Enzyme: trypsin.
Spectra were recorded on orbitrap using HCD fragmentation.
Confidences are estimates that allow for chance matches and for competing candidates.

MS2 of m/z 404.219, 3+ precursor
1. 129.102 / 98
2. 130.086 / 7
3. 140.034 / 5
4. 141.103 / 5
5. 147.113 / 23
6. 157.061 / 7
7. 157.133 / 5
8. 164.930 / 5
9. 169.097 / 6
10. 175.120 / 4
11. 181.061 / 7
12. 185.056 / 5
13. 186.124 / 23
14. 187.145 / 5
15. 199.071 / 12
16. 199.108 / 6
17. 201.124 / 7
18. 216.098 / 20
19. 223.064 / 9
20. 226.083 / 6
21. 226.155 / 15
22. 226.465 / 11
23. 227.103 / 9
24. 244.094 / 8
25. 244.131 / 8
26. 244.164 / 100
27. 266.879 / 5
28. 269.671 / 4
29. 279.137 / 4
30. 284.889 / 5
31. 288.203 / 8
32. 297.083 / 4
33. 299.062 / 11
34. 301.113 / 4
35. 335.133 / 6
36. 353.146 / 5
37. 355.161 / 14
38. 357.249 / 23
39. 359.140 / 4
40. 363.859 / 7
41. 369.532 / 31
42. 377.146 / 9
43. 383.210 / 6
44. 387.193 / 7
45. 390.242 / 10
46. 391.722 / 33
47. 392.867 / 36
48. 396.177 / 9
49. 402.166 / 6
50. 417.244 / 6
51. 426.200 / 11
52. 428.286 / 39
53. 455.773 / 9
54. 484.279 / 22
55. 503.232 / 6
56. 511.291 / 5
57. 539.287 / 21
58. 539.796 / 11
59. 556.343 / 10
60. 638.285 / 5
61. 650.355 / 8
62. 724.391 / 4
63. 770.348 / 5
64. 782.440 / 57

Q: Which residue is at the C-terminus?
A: Lysine (K).

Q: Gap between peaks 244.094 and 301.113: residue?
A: The two peaks differ by 57.019; this matches glycine (G), residue mass 57.021.

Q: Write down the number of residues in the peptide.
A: Length: 11 residues.

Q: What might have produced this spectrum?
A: NEGKPEQALPK
Match confidence: 99%

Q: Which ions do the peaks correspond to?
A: y1-H2O 129.102 | y1-NH3 130.086 | y1 147.113 | int. GK 186.124 | int. PE-CO 199.108 | a2 216.098 | b2-H2O 226.083 | y2-H2O 226.155 | int. PE 227.103 | b2 244.094 | y2 244.164 | b3 301.113 | int. PEQ 355.161 | y3 357.249 | y7-NH3++ 383.210 | y7++ 391.722 | int. PEQA 426.200 | y4 428.286 | y8++ 455.773 | y9++ 484.279 | y10-H2O++ 539.796 | y5 556.343 | b6-NH3 638.285 | y7 782.440

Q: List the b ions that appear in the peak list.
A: b2 and b3.

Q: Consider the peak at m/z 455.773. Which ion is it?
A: At m/z 455.773: y8++, corresponding to the last 8 residues (KPEQALPK), charge 2+.

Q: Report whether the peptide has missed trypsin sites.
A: No, none.

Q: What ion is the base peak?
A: m/z 244.164 corresponds to y2, i.e. the last 2 residues (PK), charge 1+.